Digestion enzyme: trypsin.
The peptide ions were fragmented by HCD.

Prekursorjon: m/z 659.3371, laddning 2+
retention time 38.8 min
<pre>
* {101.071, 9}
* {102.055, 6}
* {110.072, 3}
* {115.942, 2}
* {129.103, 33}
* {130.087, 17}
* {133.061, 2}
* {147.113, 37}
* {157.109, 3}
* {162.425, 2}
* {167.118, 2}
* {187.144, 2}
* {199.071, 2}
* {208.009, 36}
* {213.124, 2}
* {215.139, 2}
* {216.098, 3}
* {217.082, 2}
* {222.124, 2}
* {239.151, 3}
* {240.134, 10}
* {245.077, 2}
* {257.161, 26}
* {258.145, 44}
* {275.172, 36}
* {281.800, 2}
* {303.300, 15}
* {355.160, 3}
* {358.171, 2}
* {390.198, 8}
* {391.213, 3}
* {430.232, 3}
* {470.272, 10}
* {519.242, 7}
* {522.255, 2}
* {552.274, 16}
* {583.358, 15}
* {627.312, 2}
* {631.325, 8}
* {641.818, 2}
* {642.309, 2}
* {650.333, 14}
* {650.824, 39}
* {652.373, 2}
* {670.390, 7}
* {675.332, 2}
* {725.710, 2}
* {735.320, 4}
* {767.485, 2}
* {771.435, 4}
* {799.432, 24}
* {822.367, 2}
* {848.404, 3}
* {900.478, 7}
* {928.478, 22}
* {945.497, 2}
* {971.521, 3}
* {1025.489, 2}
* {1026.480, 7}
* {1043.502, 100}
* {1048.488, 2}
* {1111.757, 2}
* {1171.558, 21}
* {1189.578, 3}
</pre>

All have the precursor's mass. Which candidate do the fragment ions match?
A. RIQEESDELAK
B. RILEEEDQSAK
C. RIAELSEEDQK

RIAELSEEDQK, listed as C. b and y ions matched to peaks: 3 for A, 3 for B and 15 for C.

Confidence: firm
Explained peaks: {"imm(Q)": 101.07, "imm(E)": 102.06, "y_1-H2O": 129.10, "y_1-NH3": 130.09, "y_1": 147.11, "int. SE-H2O": 199.07, "int. SE": 217.08, "int. ED": 245.08, "y_2-H2O": 257.16, "y_2-NH3": 258.15, "y_2": 275.17, "y_3": 390.20, "b_7-H2O++": 391.21, "b_4": 470.27, "y_4": 519.24, "b_9++": 522.26, "b_5": 583.36, "precursor-H2O++": 650.33, "precursor-NH3++": 650.82, "b_6-H2O": 652.37, "b_6": 670.39, "y_6": 735.32, "a_7": 771.44, "b_7": 799.43, "y_7": 848.40, "a_8": 900.48, "b_8": 928.48, "b_9-H2O": 1025.49, "b_9-NH3": 1026.48, "b_9": 1043.50, "y_9": 1048.49, "b_10": 1171.56}